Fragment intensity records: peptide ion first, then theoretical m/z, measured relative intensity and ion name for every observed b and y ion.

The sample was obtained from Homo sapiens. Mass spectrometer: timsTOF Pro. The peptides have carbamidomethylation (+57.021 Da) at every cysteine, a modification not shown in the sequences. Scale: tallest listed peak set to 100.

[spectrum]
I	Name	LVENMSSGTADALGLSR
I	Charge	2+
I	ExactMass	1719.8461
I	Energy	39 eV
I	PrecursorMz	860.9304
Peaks
375.235 32 <y3>
432.257 58 <y4>
456.245 50 <b4>
545.341 39 <y5>
587.286 19 <b5>
616.378 38 <y6>
674.318 49 <b6>
731.405 24 <y7>
802.442 25 <y8>
903.489 100 <y9>
960.511 41 <y10>
990.456 48 <b10>
1047.543 35 <y11>
1105.483 40 <b11>
1134.575 36 <y12>

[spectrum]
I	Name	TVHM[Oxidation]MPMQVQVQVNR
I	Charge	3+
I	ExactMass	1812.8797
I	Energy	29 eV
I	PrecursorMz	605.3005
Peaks
289.162 24 <y2>
308.182 35 <y5²⁺>
308.633 48 <b5²⁺>
338.182 54 <b3>
357.159 38 <b6²⁺>
388.230 35 <y3>
422.679 70 <b7²⁺>
486.709 42 <b8²⁺>
516.289 23 <y4>
536.243 55 <b9²⁺>
600.272 46 <b10²⁺>
615.357 100 <y5>
616.258 37 <b5>
665.342 21 <y11²⁺>
713.311 17 <b6>
738.860 40 <y12²⁺>
743.416 66 <y6>
763.370 26 <b13²⁺>
842.484 36 <y7>
844.351 43 <b7>
970.543 20 <y8>
972.410 43 <b8>
1071.478 28 <b9>
1199.537 16 <b10>

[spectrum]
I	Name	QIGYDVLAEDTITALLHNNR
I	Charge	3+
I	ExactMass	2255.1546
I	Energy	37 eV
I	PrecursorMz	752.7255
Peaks
526.304 75 <y9²⁺>
540.264 71 <y4>
577.262 23 <b5>
653.348 69 <y5>
698.863 79 <y12²⁺>
734.381 72 <y13²⁺>
766.432 88 <y6>
790.923 20 <y14²⁺>
837.469 51 <y7>
938.517 51 <y8>
1008.013 100 <y18²⁺>
1051.601 82 <y9>
1152.648 25 <y10>
1267.675 8 <y11>

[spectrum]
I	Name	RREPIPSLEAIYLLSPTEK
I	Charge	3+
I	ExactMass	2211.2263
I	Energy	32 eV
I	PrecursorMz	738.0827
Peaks
474.256 33 <y4>
539.804 100 <b9²⁺>
561.288 43 <y5>
575.322 52 <b10²⁺>
631.864 50 <b11²⁺>
652.389 63 <b5>
732.403 12 <y13²⁺>
769.938 76 <b13²⁺>
837.472 53 <y15²⁺>
869.996 53 <b15²⁺>
950.519 27 <y8>
969.046 73 <b17²⁺>
1033.568 76 <b18²⁺>
1063.603 24 <y9>
1078.600 46 <b9>
1134.641 29 <y10>
1263.683 33 <y11>
1425.785 46 <b12>

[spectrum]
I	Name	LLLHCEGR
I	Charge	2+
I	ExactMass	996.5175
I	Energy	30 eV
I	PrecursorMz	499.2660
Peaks
227.175 32 <b2>
477.318 28 <b4>
521.214 48 <y4>
658.273 44 <y5>
766.392 5 <b6>
771.357 100 <y6>
884.441 41 <y7>

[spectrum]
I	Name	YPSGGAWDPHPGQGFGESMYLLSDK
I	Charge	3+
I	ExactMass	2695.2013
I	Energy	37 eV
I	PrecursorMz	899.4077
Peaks
262.140 39 <y2>
435.225 53 <y7²⁺>
533.235 41 <b6>
534.730 54 <b10²⁺>
575.340 36 <y5>
675.797 50 <b13²⁺>
738.403 33 <y6>
814.885 66 <y15²⁺>
834.342 100 <b8>
931.394 63 <b9>
931.941 61 <y17²⁺>
979.910 47 <b19²⁺>
1068.453 38 <b10>
1082.494 13 <y19²⁺>
1142.540 41 <y10>
1218.550 51 <y23²⁺>
1346.630 62 <y12>
1628.762 38 <y15>

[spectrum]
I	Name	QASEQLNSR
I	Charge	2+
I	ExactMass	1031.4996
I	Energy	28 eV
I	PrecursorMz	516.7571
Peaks
376.194 79 <y3>
489.278 100 <y4>
617.337 38 <y5>
746.379 53 <y6>
833.411 57 <y7>
904.448 52 <y8>

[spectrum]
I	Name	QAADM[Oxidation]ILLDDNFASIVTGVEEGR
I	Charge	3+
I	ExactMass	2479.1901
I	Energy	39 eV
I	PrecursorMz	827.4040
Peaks
271.140 34 <b3>
490.226 13 <y4>
533.202 37 <b5>
589.294 43 <y5>
646.286 42 <b6>
646.315 61 <y6>
747.363 29 <y7>
747.365 100 <y14²⁺>
759.371 96 <b7>
846.432 36 <y8>
872.455 37 <b8>
959.516 61 <y9>
987.482 30 <b9>
1046.548 38 <y10>
1117.585 26 <y11>

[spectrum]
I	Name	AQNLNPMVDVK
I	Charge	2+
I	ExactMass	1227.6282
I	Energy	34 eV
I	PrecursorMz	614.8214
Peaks
200.103 71 <b2>
314.146 58 <b3>
361.208 53 <y3>
427.230 27 <b4>
460.277 43 <y4>
541.273 33 <b5>
591.317 39 <y5>
688.370 100 <y6>
769.366 10 <b7>
802.413 72 <y7>
915.497 16 <y8>
1029.540 71 <y9>

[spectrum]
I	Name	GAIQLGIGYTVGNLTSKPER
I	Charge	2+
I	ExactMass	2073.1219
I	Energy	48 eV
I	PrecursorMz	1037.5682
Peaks
370.208 84 <b4>
401.214 66 <y3>
483.293 69 <b5>
529.309 74 <y4>
540.314 19 <b6>
616.341 36 <y5>
653.398 62 <b7>
710.420 98 <b8>
717.389 64 <y6>
830.473 20 <y7>
873.483 66 <b9>
944.516 59 <y8>
974.531 72 <b10>
1001.537 100 <y9>
1100.606 64 <y10>
1201.654 63 <y11>
1244.663 33 <b13>
1357.747 58 <b14>
1364.717 35 <y12>
1421.738 68 <y13>

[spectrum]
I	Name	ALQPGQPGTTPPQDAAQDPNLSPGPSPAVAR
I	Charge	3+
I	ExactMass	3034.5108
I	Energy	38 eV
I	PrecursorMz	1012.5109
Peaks
246.156 54 <y2>
313.187 51 <b3>
349.203 63 <y7²⁺>
426.240 31 <y9²⁺>
467.261 27 <b5>
469.756 39 <y10²⁺>
513.314 36 <y5>
595.320 75 <b6>
631.846 100 <y13²⁺>
689.360 45 <y14²⁺>
692.373 23 <b7>
697.399 31 <y7>
753.389 53 <y15²⁺>
754.421 33 <y8>
788.908 29 <y16²⁺>
850.442 50 <b9>
851.473 66 <y9>
938.505 37 <y10>
951.489 84 <b10>
994.495 41 <y20²⁺>
1043.022 91 <y21²⁺>
1051.589 42 <y11>
1093.545 47 <y22²⁺>
1221.106 41 <y25²⁺>
1262.685 19 <y13>
1362.173 43 <y28²⁺>
1377.712 33 <y14>
1505.771 41 <y15>

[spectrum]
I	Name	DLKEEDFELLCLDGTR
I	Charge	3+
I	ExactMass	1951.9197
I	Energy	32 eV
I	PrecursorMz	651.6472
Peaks
333.188 46 <y3>
448.215 92 <y4>
561.299 53 <y5>
612.308 49 <y10²⁺>
615.298 68 <b5>
721.330 100 <y6>
834.414 39 <y7>
877.394 45 <b7>
947.498 14 <y8>
1006.436 64 <b8>
1119.520 21 <b9>

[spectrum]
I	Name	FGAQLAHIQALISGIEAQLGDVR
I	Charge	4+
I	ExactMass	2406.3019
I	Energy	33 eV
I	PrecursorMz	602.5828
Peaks
389.214 78 <y3>
446.236 70 <y4>
483.761 99 <b9²⁺>
519.280 93 <b10²⁺>
559.320 40 <y5>
575.822 94 <b11²⁺>
687.378 44 <y6>
725.373 54 <b7>
758.416 21 <y7>
838.457 72 <b8>
966.516 51 <b9>
1037.553 100 <b10>
1150.637 54 <b11>